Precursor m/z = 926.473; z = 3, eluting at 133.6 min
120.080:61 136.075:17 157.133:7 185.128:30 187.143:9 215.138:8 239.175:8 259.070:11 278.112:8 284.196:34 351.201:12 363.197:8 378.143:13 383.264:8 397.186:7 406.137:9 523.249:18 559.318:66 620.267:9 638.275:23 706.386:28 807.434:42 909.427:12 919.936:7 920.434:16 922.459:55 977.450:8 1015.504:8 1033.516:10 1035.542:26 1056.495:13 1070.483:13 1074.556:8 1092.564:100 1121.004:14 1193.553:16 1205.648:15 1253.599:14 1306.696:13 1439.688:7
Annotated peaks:
y3: 363.197
y5: 559.318
y6: 706.386
y7: 807.434
y8: 922.459
y9: 1035.542
y10: 1092.564
y11: 1205.648
y12: 1306.696
b2: 185.128
b3: 284.196
b4: 383.264
b9: 920.434
b10: 1033.516
b12: 1253.599
y10-H2O: 1074.556
b10-H2O: 1015.504
a2: 157.133
TL-CO internal: 187.143
TL internal: 215.138
imm. F: 120.080
imm. Y: 136.075
Top hit: IAVVGDYDSIYGFATLGLDTFPVTSR, probability 99%
Bonds covered: 15 of 25; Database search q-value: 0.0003; Protein match: V-type ATP synthase subunit F (GXM18_12040, A0ABX6J807); Position in protein: 4-29; Measured neutral mass: 2776.397 Da; Residues whose order the peaks leave open: I1-A2, G5-S9, Y11-G12, F13-A14, P22-V23, T24-R26

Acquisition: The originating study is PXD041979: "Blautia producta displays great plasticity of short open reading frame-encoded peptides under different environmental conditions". Source species: Blautia producta ATCC 27340 = DSM 2950. Conditions of this sample: strain: DSM 2950; genome: CP039126; material: cells; time: exponential phase; medium: YCFA; extract: low-molecular-weight fraction, basic depletion (ACN/TEAB). Digestion of the proteins employed trypsin. Fragmentation = HCD.